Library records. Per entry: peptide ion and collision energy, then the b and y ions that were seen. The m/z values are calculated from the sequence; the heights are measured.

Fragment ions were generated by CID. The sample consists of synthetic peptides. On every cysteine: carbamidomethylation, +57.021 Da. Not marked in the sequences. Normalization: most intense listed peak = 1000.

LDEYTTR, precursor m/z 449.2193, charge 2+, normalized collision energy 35
175.119	30 "y1"
229.118	570 "b2"
276.167	100 "y2"
335.164	30 "y5^2+"
358.161	210 "b3"
377.214	440 "y3"
392.677	30 "y6^2+"
521.224	100 "b4"
540.278	410 "y4"
622.272	30 "b5"
669.320	1000 "y5"
723.320	10 "b6"
784.347	200 "y6"

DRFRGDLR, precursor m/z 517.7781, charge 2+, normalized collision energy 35
175.119	62 "y1"
272.135	31 "b2"
288.203	1000 "y2"
430.722	94 "b7^2+"
460.251	688 "y4"
575.305	94 "b4"
616.353	16 "y5"
632.326	47 "b5"
747.353	500 "b6"
763.421	31 "y6"
860.437	78 "b7"

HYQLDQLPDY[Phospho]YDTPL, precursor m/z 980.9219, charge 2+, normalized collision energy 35
301.130	20 "b2"
445.229	50 "y4"
498.251	30 "b8^2+"
542.272	50 "b4"
608.293	90 "y5"
657.299	40 "b5"
677.279	30 "b10^2+"
758.811	10 "b11^2+"
785.358	130 "b6"
816.324	90 "b12^2+"
851.322	240 "y6"
866.848	350 "b13^2+"
898.442	1000 "b7"
915.375	200 "b14^2+"
966.349	60 "y7"
995.495	90 "b8"
1063.402	670 "y8"
1110.521	80 "b9"
1176.486	160 "y9"
1304.545	210 "y10"
1353.551	250 "b10"
1516.614	120 "b11"
1631.641	220 "b12"
1732.689	910 "b13"
1829.742	20 "b14"

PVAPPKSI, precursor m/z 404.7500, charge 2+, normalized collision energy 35
132.102	10 "y1"
197.128	410 "b2"
219.134	120 "y2"
268.166	300 "b3"
295.687	110 "b6^2+"
306.689	10 "y6^2+"
339.203	70 "b7^2+"
347.229	10 "y3"
356.224	10 "y7^2+"
365.218	30 "b4"
444.282	30 "y4"
462.271	40 "b5"
541.334	510 "y5"
590.366	140 "b6"
612.372	1000 "y6"
677.398	10 "b7"
711.440	50 "y7"

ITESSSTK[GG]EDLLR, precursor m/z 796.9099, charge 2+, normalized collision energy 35
288.203	100 "y2"
344.182	20 "b3"
401.287	200 "y3"
431.214	70 "b4"
444.251	20 "y6^2+"
474.735	20 "b8^2+"
494.775	20 "y7^2+"
516.314	280 "y4"
518.246	70 "b5"
538.291	40 "y8^2+"
539.257	50 "b9^2+"
581.807	50 "y9^2+"
596.770	30 "b10^2+"
605.278	50 "b6"
625.323	220 "y10^2+"
645.357	460 "y5"
653.312	50 "b11^2+"
689.844	620 "y11^2+"
706.325	30 "b7"
709.854	30 "b12^2+"
740.368	1000 "y12^2+"
887.495	350 "y6"
948.463	110 "b8"
988.542	330 "y7"
1075.574	440 "y8"
1077.506	80 "b9"
1162.606	280 "y9"
1192.533	140 "b10"
1249.638	260 "y10"
1305.617	90 "b11"
1378.681	140 "y11"
1418.701	150 "b12"

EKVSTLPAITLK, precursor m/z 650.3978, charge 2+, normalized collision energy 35
258.145	60 "b2"
260.197	100 "y2"
321.713	20 "y6^2+"
357.213	210 "b3"
413.737	20 "b8^2+"
428.779	10 "y8^2+"
444.245	50 "b4"
470.279	110 "b9^2+"
472.295	50 "y9^2+"
474.329	250 "y4"
520.803	60 "b10^2+"
545.366	80 "y5"
577.345	50 "b11^2+"
585.876	380 "y11^2+"
642.419	1000 "y6"
658.377	20 "b6"
755.503	600 "y7"
826.467	110 "b8"
856.550	170 "y8"
939.551	20 "b9"
943.582	650 "y9"
1040.599	190 "b10"
1042.651	610 "y10"
1153.683	20 "b11"
1170.746	20 "y11"